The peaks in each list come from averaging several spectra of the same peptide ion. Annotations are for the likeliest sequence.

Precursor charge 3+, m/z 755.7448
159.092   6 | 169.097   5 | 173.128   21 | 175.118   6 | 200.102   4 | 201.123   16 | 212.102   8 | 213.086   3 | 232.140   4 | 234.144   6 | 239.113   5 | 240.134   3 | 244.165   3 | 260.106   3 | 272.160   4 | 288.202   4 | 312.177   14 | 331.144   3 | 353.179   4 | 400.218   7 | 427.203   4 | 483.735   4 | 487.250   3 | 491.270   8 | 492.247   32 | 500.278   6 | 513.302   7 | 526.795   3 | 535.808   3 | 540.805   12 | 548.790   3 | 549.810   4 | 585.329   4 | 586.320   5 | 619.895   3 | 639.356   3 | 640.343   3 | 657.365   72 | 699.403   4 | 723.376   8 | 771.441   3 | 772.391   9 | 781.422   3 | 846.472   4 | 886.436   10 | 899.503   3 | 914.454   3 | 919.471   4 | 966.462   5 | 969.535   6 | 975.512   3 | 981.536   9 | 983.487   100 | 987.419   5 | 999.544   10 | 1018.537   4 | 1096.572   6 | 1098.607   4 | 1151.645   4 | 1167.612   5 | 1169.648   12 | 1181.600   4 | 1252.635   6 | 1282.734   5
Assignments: 175.118 (y1 +R) | 232.140 (y2 +G) | 657.365 (y6) | 772.391 (y7 +D) | 886.436 (y8 +N) | 983.487 (y9 +P) | 492.247 (y9^2) | 1096.572 (y10 +I) | 548.790 (y10^2) | 1167.612 (y11 +A) | 201.123 (b2 +TV) | 272.160 (b3 +A) | 400.218 (b4 +Q) | 513.302 (b5 +I) | 999.544 (b10) | 500.278 (b10^2) | 1098.607 (b11 +V) | 549.810 (b11^2) | 1169.648 (b12 +A) | 585.329 (b12^2) | 1282.734 (b13 +I) | 639.356 (y6-H2O) | 640.343 (y6-NH3) | 966.462 (y9-NH3) | 483.735 (y9-NH3^2) | 981.536 (b10-H2O) | 491.270 (b10-H2O^2) | 540.805 (b11-H2O^2) | 1151.645 (b12-H2O) | 173.128 (a2) | 244.165 (a3) | 200.102 (internal AQ) | 212.102 (internal PN) | 213.086 (internal DP)
Best match: TVAQIKEGATVAIPNDPTNLGR
Reliability: near certain, 99%
Other contenders: none in contention
PTMs: none; Formula: C97H165N29O33; Monoisotopic mass: 2264.2125 Da; Matched intensity: 75%; Bonds covered: 13 of 21; Protein: Lipoprotein 28 (nlpA, P04846)

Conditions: Organism of origin: Escherichia coli. Peptide fragmentation: HCD.